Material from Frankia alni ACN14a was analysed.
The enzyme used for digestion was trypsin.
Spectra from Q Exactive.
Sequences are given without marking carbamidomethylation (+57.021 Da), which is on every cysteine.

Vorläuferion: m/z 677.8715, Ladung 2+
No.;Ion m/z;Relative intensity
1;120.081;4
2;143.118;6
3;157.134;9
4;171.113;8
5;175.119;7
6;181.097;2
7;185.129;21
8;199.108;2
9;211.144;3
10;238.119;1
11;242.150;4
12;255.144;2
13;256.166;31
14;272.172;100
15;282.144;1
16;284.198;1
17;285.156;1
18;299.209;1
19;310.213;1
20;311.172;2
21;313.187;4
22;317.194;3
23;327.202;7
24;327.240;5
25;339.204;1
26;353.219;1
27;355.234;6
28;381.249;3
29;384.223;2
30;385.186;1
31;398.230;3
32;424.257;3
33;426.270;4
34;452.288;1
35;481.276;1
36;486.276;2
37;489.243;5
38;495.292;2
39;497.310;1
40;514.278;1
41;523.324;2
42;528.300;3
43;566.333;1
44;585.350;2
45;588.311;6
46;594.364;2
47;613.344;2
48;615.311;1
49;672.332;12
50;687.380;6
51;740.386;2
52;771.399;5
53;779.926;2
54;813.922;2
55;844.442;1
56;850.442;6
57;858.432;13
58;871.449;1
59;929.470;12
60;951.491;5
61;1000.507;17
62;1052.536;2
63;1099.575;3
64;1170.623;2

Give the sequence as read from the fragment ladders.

With m/z 677.8715 and charge 2+, the precursor has a neutral mass of 1353.728 Da.

y ladder, read from the C-terminal end, beginning with water plus a proton (19.018):
y1 175.119: +156.101 = R
y2 272.172: +97.053 = P
y? 615.311: +343.139 = residues left unassigned
y? 672.332: +57.021 = G
y? 771.399: +99.067 = V
y? 858.432: +87.033 = S
y? 929.470: +71.038 = A
y? 1000.507: +71.037 = A
y? 1099.575: +99.068 = V
y? 1170.623: +71.048 = A
Subtracting the last y ion from MH+: 184.11 = a gap that fits A + L/I (order open)

The b series is read from the N-terminus and starts from a proton (1.007):
b2 185.129: +184.122 = a gap that fits A + L/I (order open)
b3 256.166: +71.037 = A
b4 355.234: +99.068 = V
b5 426.270: +71.036 = A
b6 497.310: +71.040 = A

Combined: (184.122 Da)AVAASVG(343.139 Da)PR. These steps give only the mass of each gap.

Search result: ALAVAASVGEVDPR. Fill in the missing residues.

Gap 184.122 -> AL (184.121)
Gap 343.139 -> EVD (343.138)
The whole peptide comes to 1353.725 Da, against 1353.728 measured.

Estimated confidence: very high, 99%
Assigned peaks: internal-AV-CO (143.118), a2 (157.134), internal-AV (171.113), y1 (175.119), b2 (185.129), internal-AVA (242.150), y2-NH3 (255.144), b3 (256.166), y2 (272.172), internal-LAV (284.198), internal-AVAA (313.187), a4 (327.240), b4 (355.234), b5 (426.270), b6 (497.310), b7-H2O (566.333), y5 (615.311), y6 (672.332), y7 (771.399), y8 (858.432), y9 (929.470), y10 (1000.507), y11 (1099.575), y12 (1170.623)
Probably mixed in: FGPTTYVVGDAAR [z=2] - y3 (317.194), y5 (489.243), y6 (588.311), y7 (687.380), y8 (850.442), y9 (951.491), y10 (1052.536)